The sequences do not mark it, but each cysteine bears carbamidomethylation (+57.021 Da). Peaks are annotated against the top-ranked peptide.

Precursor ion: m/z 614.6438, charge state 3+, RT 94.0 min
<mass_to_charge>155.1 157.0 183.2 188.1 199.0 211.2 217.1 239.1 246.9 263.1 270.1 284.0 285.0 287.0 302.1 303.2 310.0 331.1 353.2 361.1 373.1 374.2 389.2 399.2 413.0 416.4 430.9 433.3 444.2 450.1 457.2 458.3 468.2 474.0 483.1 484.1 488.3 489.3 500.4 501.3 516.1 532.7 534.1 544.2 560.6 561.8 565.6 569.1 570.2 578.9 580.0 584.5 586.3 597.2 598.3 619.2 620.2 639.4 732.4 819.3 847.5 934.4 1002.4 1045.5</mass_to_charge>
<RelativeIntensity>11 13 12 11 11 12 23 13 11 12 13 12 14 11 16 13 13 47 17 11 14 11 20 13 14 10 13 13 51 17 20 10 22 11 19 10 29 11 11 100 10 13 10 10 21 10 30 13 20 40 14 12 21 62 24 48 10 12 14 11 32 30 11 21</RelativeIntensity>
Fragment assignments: 488.3 (y4), 619.2 (y5 +M), 732.4 (y6 +I), 847.5 (y7 +D), 934.4 (y8 +S), 468.2 (y8(2+)), 270.1 (y2-H2O), 361.1 (a4), 389.2 (y3 or b4), 489.3 (y4+i), 620.2 (y5+i)
Interpretation: SGMISGLDFSDIMVTIR
Confidence in the match: probable, 90%
Modified residues: none | Calculated mass: 1840.9063 Da | Precursor mass error: +1.8 ppm | Intensity explained: 20% | Cleavages seen: 5 of 16 | Source protein: Electrogenic aspartate/glutamate antiporter SLC25A12, mitochondrial (SLC25A12, O75746) | Location: 174-190 | Organism: Homo sapiens

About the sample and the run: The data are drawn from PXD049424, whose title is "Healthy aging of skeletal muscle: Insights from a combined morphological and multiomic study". Species: Homo sapiens. Digestion protease: trypsin. Instrument and fragmentation method: Orbitrap Fusion Lumos, HCD. Fragments were measured at unit resolution, so match them within 0.5 m/z.